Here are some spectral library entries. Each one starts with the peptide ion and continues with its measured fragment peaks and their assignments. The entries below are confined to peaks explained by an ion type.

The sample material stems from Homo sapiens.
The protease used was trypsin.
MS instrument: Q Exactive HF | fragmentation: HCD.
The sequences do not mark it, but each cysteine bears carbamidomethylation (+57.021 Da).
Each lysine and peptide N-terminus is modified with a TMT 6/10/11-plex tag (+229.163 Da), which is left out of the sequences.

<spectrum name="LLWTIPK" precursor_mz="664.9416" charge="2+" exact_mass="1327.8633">
<productMz>159.092 230.171 315.259 343.254 376.276 428.344 456.339 473.329 586.413 614.425 642.418 687.461 715.470 725.455 743.466 838.539 856.550 873.541</productMz>
<I>12 100 23 45 28 6 31 87 6 5 16 5 4 12 23 4 4 5</I>
<ion>"immonium W" "intact tag" "a1+" "b1+" "y1+" "a2+" "b2+" "y2+" "y3+" "a3+" "b3+" "y4+" "a4+" "b4-H2O+" "b4+" "b5-H2O+" "b5+" "y5+"</ion>
</spectrum>
Conf.: 0.99

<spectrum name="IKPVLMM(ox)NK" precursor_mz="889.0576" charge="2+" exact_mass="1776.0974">
<productMz>230.170 315.259 343.254 376.276 490.319 573.356 672.517 700.512 704.396 817.480 857.057 868.638 896.633 981.724 1009.718 1013.602 1140.758 1337.838 1370.866</productMz>
<I>100 14 13 12 9 11 14 34 10 10 58 10 10 6 10 32 10 4 4</I>
<ion>"intact tag" "a1+" "b1+" "y1+" "y2+" "y3-CH4SO+" "a2+" "b2+" "y4-CH4SO+" "y5-CH4SO+" "prec-CH4SO++" "a4+" "b4+" "a5+" "b5+" "y7-CH4SO+" "b6+" "b8-CH4SO+" "y8-CH4SO+"</ion>
</spectrum>
Conf.: 0.95
Competing matches: IKPVLM(ox)MNK 0.05